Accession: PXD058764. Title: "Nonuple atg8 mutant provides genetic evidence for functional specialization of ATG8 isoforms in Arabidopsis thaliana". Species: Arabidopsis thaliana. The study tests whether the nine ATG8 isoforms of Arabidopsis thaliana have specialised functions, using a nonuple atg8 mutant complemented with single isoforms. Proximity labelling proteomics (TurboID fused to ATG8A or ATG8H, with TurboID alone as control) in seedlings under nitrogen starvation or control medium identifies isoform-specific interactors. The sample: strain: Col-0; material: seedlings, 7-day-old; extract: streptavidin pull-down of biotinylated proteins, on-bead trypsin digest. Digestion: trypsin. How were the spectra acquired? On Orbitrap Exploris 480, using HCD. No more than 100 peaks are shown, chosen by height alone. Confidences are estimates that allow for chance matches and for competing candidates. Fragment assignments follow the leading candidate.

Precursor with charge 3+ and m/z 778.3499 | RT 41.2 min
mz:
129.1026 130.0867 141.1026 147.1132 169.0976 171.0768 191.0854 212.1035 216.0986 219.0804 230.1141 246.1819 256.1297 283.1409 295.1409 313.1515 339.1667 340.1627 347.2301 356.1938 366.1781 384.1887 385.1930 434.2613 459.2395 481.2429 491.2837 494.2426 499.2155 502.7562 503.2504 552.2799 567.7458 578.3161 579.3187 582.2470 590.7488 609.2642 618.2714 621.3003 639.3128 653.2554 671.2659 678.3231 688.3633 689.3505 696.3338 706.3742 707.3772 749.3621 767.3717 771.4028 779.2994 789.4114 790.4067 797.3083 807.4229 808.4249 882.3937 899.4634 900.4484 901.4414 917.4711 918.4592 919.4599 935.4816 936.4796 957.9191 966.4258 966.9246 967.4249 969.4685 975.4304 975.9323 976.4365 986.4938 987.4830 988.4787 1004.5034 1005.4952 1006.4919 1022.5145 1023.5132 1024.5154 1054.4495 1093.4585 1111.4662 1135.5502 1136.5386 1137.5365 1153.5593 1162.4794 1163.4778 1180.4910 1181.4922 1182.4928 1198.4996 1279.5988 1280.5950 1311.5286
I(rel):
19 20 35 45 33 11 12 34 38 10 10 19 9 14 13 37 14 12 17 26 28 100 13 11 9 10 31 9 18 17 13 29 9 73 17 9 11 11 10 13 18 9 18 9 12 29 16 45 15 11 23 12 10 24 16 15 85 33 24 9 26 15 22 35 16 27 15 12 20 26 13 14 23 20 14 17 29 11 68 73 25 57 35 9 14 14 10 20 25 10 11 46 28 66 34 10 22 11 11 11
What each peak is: 129.1026 y1-H2O, 130.0867 y1-NH3, 141.1026 a2, 147.1132 y1, 169.0976 b2, 191.0854 SM-CO internal, 212.1035 PN internal, 216.0986 NT internal, 219.0804 SM internal, 230.1141 QT internal, 246.1819 y2, 256.1297 PAS internal, 283.1409 b3, 295.1409 PNT-H2O internal, 313.1515 PNT internal, 347.2301 y3, 356.1938 a4, 366.1781 b4-H2O, 384.1887 b4, 385.1930 b4+i, 434.2613 y4, 459.2395 y9-H2O²⁺, 481.2429 b5, 491.2837 y5, 502.7562 y10-H2O²⁺, 503.2504 y10-NH3²⁺, 552.2799 b6, 578.3161 y6, 579.3187 y6+i, 621.3003 b7-H2O, 639.3128 b7, 678.3231 b8-H2O, 688.3633 y7-H2O, 689.3505 y7-NH3, 696.3338 b8, 706.3742 y7, 707.3772 y7+i, 749.3621 b9-H2O, 767.3717 b9, 789.4114 y8-H2O, 807.4229 y8, 808.4249 y8+i, 917.4711 y9-H2O, 918.4592 y9-NH3, 919.4599 y9-NH3+i, 935.4816 y9, 936.4796 y9+i, 966.4258 y21-H2O²⁺, 966.9246 y21-H2O²⁺+i, 967.4249 y21-H2O²⁺+2i, 975.4304 y21²⁺, 975.9323 y21²⁺+i, 976.4365 y21²⁺+2i, 1004.5034 y10-H2O, 1005.4952 y10-NH3, 1006.4919 y10-NH3+i, 1022.5145 y10, 1023.5132 y10+i, 1024.5154 y10+2i, 1093.4585 b13, 1135.5502 y11-H2O, 1136.5386 y11-NH3, 1137.5365 y11-NH3+i, 1153.5593 y11, 1162.4794 b14-H2O, 1163.4778 b14-H2O+i, 1180.4910 b14, 1181.4922 b14+i, 1182.4928 b14+2i, 1279.5988 y13-H2O, 1280.5950 y13-H2O+i, 1311.5286 b15
Ranked matches:
1) APNTPASGAN[Ammonia-loss]GDGSMSQTQSGSTVK	70%